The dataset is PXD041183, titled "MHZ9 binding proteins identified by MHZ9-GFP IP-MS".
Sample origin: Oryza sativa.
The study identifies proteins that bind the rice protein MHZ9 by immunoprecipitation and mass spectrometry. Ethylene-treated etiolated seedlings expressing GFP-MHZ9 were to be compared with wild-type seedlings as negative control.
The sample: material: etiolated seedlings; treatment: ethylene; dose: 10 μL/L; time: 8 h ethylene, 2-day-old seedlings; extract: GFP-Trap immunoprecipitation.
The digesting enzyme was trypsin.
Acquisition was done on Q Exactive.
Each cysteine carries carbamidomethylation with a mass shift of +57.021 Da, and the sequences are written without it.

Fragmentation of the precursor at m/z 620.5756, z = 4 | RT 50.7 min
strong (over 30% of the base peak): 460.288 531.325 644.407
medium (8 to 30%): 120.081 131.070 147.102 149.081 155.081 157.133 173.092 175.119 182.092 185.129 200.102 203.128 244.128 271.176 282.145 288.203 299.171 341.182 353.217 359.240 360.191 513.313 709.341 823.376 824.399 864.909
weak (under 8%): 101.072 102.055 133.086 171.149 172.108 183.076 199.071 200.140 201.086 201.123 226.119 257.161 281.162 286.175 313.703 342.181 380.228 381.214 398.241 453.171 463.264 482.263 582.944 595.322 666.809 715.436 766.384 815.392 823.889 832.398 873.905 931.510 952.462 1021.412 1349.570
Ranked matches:
* QAVVTNLEDAHEQIDTAIATALR	very high, 99%
Molecular formula: C105H175N31O38; Monoisotopic mass: 2478.2714 Da; Precursor error: +0.8 ppm; Share of listed intensity explained: 72%; Backbone bonds with an ion: 11 of 22
Explained peaks: 531.33 is y(5), 460.29 is y(4), 644.41 is y(6), 200.10 is b(2), 175.12 is y(1), 299.17 is b(3), 173.09 is int. TA, 155.08 is int. TA-H2O, 359.24 is y(3), 709.34 is b(13)-H2O^2, 513.31 is y(5)-H2O, 185.13 is int. AI, 271.18 is a(3), 182.09 is b(2)-H2O, 282.15 is b(3)-NH3, 157.13 is int. AI-CO, 288.20 is y(2), 244.13 is int. ATA, 823.89 is b(15)-NH3^2, 226.12 is int. ATA-H2O, 172.11 is a(2), 832.40 is b(15)^2, 931.51 is y(9), 201.12 is int. VT, 595.32 is b(6)-H2O, 101.07 is a(1), 380.23 is b(4)-H2O, 381.21 is b(4)-NH3, 453.17 is int. EDAH, 102.06 is immonium E, 281.16 is b(3)-H2O, 952.46 is b(9)-H2O, 398.24 is b(4), 313.70 is y(6)-H2O^2, 183.08 is b(2)-NH3, 482.26 is b(5)-NH3, 257.16 is y(5)-H2O^2, 286.18 is int. TAI